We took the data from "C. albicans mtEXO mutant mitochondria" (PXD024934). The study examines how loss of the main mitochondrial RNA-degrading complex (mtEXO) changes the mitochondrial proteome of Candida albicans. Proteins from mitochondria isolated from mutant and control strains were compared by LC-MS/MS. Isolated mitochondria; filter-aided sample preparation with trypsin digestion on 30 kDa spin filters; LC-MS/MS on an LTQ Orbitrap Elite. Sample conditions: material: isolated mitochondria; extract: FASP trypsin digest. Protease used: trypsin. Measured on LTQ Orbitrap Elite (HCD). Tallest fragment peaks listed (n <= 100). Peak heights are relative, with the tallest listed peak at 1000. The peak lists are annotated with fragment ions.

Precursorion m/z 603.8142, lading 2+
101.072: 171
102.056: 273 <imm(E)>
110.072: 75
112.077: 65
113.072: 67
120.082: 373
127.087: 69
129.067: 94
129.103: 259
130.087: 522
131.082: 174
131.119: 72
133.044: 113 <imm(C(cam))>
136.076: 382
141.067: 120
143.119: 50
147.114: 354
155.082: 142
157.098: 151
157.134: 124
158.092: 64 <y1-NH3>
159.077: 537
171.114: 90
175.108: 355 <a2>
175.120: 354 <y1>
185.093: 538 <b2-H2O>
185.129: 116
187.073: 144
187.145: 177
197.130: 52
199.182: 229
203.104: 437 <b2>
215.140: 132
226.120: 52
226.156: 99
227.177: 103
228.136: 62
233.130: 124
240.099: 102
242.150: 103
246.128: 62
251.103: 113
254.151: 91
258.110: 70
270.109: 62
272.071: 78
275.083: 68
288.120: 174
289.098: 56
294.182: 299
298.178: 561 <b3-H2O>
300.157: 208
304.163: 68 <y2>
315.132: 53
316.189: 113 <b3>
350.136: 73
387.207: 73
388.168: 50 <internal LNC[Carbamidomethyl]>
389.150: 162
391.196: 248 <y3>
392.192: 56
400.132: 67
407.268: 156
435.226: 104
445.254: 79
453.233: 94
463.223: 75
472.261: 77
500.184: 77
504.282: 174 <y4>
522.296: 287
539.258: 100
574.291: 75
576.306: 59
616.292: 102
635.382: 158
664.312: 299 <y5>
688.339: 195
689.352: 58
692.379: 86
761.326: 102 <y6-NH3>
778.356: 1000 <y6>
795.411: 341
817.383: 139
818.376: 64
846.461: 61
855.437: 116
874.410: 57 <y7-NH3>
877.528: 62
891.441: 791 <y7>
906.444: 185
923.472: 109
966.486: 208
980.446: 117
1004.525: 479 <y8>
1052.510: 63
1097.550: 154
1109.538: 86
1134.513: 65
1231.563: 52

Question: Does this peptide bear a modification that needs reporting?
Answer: Yes, it has carbamidomethylation on C6.

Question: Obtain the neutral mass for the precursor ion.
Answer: By the relation M = (m/z − 1.00728) × 2, M is 1205.614 Da.

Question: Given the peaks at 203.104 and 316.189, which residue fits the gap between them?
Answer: The spacing comes out at 113.085. That corresponds to leucine or isoleucine (L/I), residue mass 113.084.

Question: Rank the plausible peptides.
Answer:
- TTLLNC[Carbamidomethyl]LSER (0.99)
Probable second peptide in the scan: LADYIPGPYENEQAAR (3+, m/z 602.96): b2 185.129, b3 300.157, y4 445.254, b4 463.223, b5 576.306, y6 688.339, y7 817.383, y8 980.446